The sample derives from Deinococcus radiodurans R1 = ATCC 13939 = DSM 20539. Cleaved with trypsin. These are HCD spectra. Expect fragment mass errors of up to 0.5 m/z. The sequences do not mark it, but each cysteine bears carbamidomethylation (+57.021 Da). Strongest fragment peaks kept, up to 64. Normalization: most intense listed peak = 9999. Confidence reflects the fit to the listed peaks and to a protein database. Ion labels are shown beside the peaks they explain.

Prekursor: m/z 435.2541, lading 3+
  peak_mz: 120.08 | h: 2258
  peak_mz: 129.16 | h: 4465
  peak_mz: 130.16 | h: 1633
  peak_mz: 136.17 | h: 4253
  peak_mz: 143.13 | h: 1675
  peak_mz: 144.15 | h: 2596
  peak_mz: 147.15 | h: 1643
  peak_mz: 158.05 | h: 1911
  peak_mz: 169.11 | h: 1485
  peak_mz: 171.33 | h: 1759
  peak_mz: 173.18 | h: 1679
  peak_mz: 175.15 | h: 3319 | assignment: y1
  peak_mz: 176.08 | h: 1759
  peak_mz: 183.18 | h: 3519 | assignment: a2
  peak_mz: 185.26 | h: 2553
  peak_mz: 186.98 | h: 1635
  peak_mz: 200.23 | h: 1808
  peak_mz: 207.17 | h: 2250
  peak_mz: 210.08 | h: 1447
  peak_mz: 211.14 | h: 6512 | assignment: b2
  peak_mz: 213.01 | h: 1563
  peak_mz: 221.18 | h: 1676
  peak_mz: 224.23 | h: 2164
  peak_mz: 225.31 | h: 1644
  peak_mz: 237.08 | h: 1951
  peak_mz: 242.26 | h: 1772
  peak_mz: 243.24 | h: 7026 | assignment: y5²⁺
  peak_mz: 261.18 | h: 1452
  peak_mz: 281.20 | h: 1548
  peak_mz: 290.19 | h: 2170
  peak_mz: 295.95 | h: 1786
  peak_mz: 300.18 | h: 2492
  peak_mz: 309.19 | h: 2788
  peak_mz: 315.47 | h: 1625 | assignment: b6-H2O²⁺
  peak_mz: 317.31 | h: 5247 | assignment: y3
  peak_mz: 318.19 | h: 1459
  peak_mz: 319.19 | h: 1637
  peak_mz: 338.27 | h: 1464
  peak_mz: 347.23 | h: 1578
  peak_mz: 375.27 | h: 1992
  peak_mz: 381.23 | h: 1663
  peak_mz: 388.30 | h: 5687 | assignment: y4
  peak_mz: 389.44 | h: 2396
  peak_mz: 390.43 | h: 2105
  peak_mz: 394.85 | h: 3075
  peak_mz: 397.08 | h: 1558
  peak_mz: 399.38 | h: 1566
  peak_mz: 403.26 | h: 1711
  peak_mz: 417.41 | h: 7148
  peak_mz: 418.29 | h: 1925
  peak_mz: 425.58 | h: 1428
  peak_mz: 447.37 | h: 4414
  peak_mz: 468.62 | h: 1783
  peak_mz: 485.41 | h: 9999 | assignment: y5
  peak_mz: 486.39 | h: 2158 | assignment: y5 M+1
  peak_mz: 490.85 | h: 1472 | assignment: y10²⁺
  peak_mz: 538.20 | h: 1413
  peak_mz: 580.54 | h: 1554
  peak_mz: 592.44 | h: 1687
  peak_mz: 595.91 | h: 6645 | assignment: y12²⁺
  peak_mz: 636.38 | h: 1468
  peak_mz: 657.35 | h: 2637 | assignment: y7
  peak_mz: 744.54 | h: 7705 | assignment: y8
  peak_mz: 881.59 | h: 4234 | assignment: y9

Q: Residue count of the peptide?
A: 13 amino acid residues.

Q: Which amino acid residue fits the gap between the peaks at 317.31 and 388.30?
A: With a residue mass of 71.04, alanine (A) matches the gap of 70.99.

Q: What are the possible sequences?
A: LPLVHSTAPAAAR (confident)

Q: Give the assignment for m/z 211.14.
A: The ion b2 gives the peak at m/z 211.14; it corresponds to the first 2 residues (LP), charge 1+.

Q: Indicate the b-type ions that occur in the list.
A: b2.

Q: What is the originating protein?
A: Extracellular solute-binding protein, family 5 (DR_1955, Q9RT14), residues 484 to 496.

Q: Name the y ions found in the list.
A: y1, y3, y4, y5, y7, y8, y9, y10 and y12.